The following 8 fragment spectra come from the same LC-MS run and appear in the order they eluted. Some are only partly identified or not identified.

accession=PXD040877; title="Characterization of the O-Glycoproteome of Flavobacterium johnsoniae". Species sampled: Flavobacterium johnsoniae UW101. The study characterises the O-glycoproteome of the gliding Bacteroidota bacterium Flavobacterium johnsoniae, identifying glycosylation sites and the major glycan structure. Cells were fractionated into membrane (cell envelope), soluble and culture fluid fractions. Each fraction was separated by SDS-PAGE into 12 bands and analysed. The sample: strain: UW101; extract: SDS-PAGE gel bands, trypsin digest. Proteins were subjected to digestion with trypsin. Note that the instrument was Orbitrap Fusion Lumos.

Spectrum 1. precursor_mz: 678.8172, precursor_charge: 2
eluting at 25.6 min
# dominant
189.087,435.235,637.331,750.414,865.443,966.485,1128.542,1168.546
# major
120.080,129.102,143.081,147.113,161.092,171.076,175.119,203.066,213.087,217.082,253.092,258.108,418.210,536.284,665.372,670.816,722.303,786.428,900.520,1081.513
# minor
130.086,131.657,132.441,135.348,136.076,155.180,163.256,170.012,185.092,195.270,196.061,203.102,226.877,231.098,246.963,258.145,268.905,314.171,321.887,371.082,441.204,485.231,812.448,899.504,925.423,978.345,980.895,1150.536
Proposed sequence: STSDTDITTPYR [confident]
Assigned peaks: 136.08 = Y immonium; 161.09 = a2; 171.08 = b2-H2O; 175.12 = y1; 185.09 = internal-TT-H2O; 189.09 = b2; 203.07 = internal-SD; 203.10 = internal-TT; 217.08 = internal-DT; 258.11 = b3-H2O; 418.21 = y3-NH3; 435.24 = y3; 536.28 = y4; 637.33 = y5; 750.41 = y6; 865.44 = y7; 966.49 = y8; 1081.51 = y9; 1150.54 = y10-H2O; 1168.55 = y10

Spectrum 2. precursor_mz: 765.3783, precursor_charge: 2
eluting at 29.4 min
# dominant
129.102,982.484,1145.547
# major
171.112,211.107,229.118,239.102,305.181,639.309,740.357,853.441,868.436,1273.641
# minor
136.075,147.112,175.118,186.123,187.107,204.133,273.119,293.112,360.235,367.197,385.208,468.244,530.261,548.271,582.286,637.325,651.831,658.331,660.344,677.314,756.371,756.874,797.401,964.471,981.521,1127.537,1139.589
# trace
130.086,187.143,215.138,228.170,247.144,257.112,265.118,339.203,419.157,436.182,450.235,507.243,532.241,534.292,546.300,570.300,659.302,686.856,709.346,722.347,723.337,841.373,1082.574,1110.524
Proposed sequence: [Acetyl]-DVKYEITGNYTGK [probable]
Assigned peaks: 129.10 = y1-H2O; 130.09 = y1-NH3; 136.08 = Y immonium; 147.11 = y1; 186.12 = y2-H2O; 187.11 = y2-NH3; 187.14 = internal-IT-CO; 204.13 = y2; 215.14 = internal-IT; 228.17 = internal-VK; 229.12 = a2; 239.10 = b2-H2O; 257.11 = b2; 265.12 = internal-YT; 273.12 = internal-TGN; 293.11 = internal-YE; 305.18 = y3; 367.20 = b3-H2O; 385.21 = b3; 436.18 = internal-TGNY; 450.24 = y4-H2O; 468.24 = y4; 507.24 = internal-YEIT; 530.26 = b4-H2O; 534.29 = internal-KYEI; 548.27 = b4; 582.29 = y5; 637.33 = y11²⁺; 639.31 = y6; 659.30 = b5-H2O; 677.31 = b5; 686.86 = y12²⁺; 722.35 = y7-H2O; 723.34 = y7-NH3; 740.36 = y7; 756.37 = precursor-H2O²⁺; 756.87 = precursor-H2O²⁺ M+1; 853.44 = y8; 964.47 = y9-H2O; 982.48 = y9; 1127.54 = y10-H2O; 1145.55 = y10; 1273.64 = y11

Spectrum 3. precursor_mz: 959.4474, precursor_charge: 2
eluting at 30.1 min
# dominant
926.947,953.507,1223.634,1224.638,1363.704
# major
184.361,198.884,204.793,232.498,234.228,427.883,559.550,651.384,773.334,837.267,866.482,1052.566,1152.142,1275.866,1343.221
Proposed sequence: KM[Oxidation]DDGMGNVSSQLYSLR at M+1 [possible]; or KMDDGM[Oxidation]GNVSSQLYSLR at M+1 [possible]
Same sequence; the site is what is uncertain.
Assigned peaks, taking the likeliest candidate: 651.38 = y5; 866.48 = y7; 926.95 = precursor-CH4SO²⁺; 953.51 = y8; 1052.57 = y9; 1223.63 = y11; 1224.64 = y11 M+1

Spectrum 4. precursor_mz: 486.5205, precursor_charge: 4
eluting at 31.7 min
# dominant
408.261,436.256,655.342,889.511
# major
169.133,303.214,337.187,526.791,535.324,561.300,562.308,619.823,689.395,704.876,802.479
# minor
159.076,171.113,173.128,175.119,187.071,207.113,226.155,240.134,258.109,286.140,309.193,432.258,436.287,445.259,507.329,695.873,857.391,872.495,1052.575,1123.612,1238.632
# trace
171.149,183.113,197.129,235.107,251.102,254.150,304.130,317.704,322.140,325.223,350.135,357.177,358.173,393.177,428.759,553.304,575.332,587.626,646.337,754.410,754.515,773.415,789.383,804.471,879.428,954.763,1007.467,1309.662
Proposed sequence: [Delta:H(2)C(2)]-VGGPVVVADAYSLKEEKR [probable]
Assigned peaks: 159.08 = internal-AD-CO; 169.13 = internal-PV-CO; 171.11 = internal-VA; 175.12 = y1; 183.11 = b2; 187.07 = internal-AD; 197.13 = internal-PV; 207.11 = internal-AY-CO; 235.11 = internal-AY; 240.13 = b3; 251.10 = internal-YS; 254.15 = internal-GPV; 258.11 = internal-ADA; 286.14 = internal-VAD; 303.21 = y2; 304.13 = internal-AYS-H2O; 309.19 = a4; 322.14 = internal-AYS; 337.19 = b4; 350.14 = internal-DAY; 357.18 = internal-VADA; 408.26 = a5; 432.26 = y3; 436.26 = b5; 445.26 = y7²⁺; 507.33 = a6; 526.79 = y8²⁺; 535.32 = b6; 553.30 = y9-H2O²⁺; 561.30 = y4; 562.31 = y9²⁺; 619.82 = y10²⁺; 646.34 = y11-H2O²⁺; 655.34 = y11²⁺; 689.40 = y5; 695.87 = y12-H2O²⁺; 704.88 = y12²⁺; 754.41 = y13²⁺; 802.48 = y6; 889.51 = y7; 1052.58 = y8; 1123.61 = y9; 1238.63 = y10

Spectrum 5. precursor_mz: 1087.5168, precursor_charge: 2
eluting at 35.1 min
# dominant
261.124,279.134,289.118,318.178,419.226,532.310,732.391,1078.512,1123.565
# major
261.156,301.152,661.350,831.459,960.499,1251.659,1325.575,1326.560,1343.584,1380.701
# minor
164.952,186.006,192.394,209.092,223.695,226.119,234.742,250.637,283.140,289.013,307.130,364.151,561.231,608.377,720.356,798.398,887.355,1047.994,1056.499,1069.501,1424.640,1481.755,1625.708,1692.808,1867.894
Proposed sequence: [Acetyl]-TYGTNNTEKYEVAELTGNK [probable]
Assigned peaks: 261.16 = y2; 279.13 = a2; 289.12 = b2-H2O; 301.15 = y3-NH3; 307.13 = b2; 318.18 = y3; 364.15 = b3; 419.23 = y4; 532.31 = y5; 561.23 = b5-H2O; 661.35 = y6; 732.39 = y7; 798.40 = y14²⁺; 831.46 = y8; 960.50 = y9; 1078.51 = precursor-H2O²⁺; 1123.57 = y10; 1251.66 = y11; 1325.58 = b11-H2O; 1326.56 = b11-NH3; 1343.58 = b11; 1380.70 = y12; 1424.64 = b12-H2O; 1481.76 = y13; 1625.71 = b14-NH3; 1692.81 = y15-NH3; 1867.89 = y17

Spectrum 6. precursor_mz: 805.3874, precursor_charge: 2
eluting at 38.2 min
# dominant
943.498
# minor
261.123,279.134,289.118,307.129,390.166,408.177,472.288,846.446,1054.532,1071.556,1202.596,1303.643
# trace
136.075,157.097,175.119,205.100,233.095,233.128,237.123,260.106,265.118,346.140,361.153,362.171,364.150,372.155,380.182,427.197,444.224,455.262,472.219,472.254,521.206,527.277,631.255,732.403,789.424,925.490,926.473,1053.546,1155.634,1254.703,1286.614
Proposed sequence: [Acetyl]-TYTMQPGGPYPSLR [probable]
Assigned peaks: 136.08 = Y immonium; 175.12 = y1; 205.10 = internal-TM-CO; 233.10 = internal-TM; 233.13 = internal-PY-CO; 237.12 = internal-YT-CO; 260.11 = internal-MQ; 261.12 = internal-PY; 265.12 = internal-YT; 279.13 = a2; 289.12 = b2-H2O; 307.13 = b2; 361.15 = internal-TMQ; 380.18 = a3; 390.17 = b3-H2O; 408.18 = b3; 455.26 = y4-NH3; 472.22 = internal-PGGPY; 472.25 = y9²⁺; 472.29 = y4; 521.21 = b4-H2O; 527.28 = y10-H2O²⁺; 732.40 = y6; 789.42 = y7; 846.45 = y8; 925.49 = y9-H2O; 926.47 = y9-NH3; 943.50 = y9; 1053.55 = y10-H2O; 1054.53 = y10-NH3; 1071.56 = y10; 1202.60 = y11; 1286.61 = y12-NH3; 1303.64 = y12

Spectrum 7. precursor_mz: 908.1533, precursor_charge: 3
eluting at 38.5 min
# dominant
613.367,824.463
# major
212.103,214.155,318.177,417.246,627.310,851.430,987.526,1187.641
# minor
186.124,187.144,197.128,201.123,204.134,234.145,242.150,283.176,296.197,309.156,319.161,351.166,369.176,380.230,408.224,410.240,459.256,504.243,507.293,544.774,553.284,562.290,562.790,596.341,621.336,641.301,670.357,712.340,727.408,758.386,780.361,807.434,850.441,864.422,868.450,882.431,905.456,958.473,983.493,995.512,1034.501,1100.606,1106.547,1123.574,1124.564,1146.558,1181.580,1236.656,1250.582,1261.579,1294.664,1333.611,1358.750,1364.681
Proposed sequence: QLPK[Carbamidomethyl]TQDPTGIEGLSLYPNPVVNGK [likely]
Assigned peaks: 186.12 = y2-H2O; 197.13 = internal-PV; 201.12 = internal-LS; 204.13 = y2; 212.10 = internal-PN; 214.16 = a2; 242.15 = b2; 283.18 = internal-PK[Carbamidomethyl]; 296.20 = internal-PVV; 309.16 = internal-PNP; 318.18 = y3; 408.22 = internal-PNPV; 410.24 = internal-NPVV; 417.25 = y4; 507.29 = b4-NH3; 553.28 = b10-H2O²⁺; 562.29 = b10²⁺; 562.79 = b10²⁺ M+1; 596.34 = y6-NH3; 613.37 = y6; 621.34 = internal-PNPVVN; 627.31 = internal-PK[Carbamidomethyl]TQD; 727.41 = y7; 807.43 = y8-NH3; 824.46 = y8; 850.44 = b7-H2O; 851.43 = b7-NH3; 868.45 = b7; 987.53 = y9; 1100.61 = y10; 1106.55 = b10-NH3; 1123.57 = b10; 1187.64 = y11; 1236.66 = b11

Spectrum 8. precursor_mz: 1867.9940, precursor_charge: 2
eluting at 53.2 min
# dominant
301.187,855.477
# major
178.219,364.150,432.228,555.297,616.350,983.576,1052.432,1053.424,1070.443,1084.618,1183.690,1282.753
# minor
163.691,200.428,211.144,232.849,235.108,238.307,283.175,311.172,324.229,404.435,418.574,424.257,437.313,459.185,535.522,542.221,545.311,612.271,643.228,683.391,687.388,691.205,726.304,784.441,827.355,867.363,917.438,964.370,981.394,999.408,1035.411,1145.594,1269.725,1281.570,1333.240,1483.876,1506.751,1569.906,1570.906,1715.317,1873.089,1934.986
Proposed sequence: SFEFTNTGDAPLLIVGAESTLSSIVVTKPAAAIMPGK at M+2 [confident]
Assigned peaks: 211.14 = internal-PL; 235.11 = b2; 283.18 = y3-H2O; 301.19 = y3; 311.17 = internal-PAAA; 324.23 = internal-PLL; 364.15 = b3; 424.26 = internal-PAAAI; 432.23 = y4; 437.31 = internal-PLLI; 545.31 = y5; 555.30 = internal-PAAAIM; 612.27 = b5; 616.35 = y6; 687.39 = y7; 726.30 = b6; 827.36 = b7; 855.48 = y9; 981.39 = b9-H2O; 983.58 = y10; 999.41 = b9; 1052.43 = b10-H2O; 1053.42 = b10-NH3; 1070.44 = b10; 1084.62 = y11; 1183.69 = y12; 1282.75 = y13; 1506.75 = b14; 1569.91 = y16; 1570.91 = y16 M+1